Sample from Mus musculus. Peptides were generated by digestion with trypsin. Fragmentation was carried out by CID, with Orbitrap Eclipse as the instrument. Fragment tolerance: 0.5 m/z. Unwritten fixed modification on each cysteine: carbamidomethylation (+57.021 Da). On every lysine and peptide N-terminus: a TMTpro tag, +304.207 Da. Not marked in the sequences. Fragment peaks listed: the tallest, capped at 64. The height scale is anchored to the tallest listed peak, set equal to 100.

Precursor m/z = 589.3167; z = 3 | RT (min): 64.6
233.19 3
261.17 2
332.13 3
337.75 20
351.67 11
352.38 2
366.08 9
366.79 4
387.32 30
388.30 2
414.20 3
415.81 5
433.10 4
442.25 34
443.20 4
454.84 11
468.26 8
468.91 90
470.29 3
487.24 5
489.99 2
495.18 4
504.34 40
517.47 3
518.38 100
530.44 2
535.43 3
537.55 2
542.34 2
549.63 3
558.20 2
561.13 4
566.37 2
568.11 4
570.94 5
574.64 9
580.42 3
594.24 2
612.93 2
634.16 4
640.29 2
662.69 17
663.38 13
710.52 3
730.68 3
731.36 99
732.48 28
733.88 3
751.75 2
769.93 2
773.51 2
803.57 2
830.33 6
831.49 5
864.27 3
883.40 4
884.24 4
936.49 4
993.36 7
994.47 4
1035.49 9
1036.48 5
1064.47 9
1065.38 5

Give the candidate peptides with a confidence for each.
HPYAYVPFSAGPR (0.99)

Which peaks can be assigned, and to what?
487.24 (y5), 731.36 (y7), 366.08 (y7²⁺), 830.33 (y8), 415.81 (y8²⁺), 1064.47 (y10), 662.69 (y12²⁺), 442.25 (b1), 351.67 (b3²⁺), 773.51 (b4), 387.32 (b4²⁺), 936.49 (b5), 468.91 (b5²⁺), 1035.49 (b6), 518.38 (b6²⁺), 414.20 (a1), 443.20 (b1 M+1), 732.48 (y7 M+1), 1036.48 (b6 M+1), 1065.38 (y10 M+1)

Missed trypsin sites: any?
Missed cleavages: none.

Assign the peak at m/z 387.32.
The identity of the m/z 387.32 peak is b4²⁺: the first 4 residues (HPYA), charge 2+.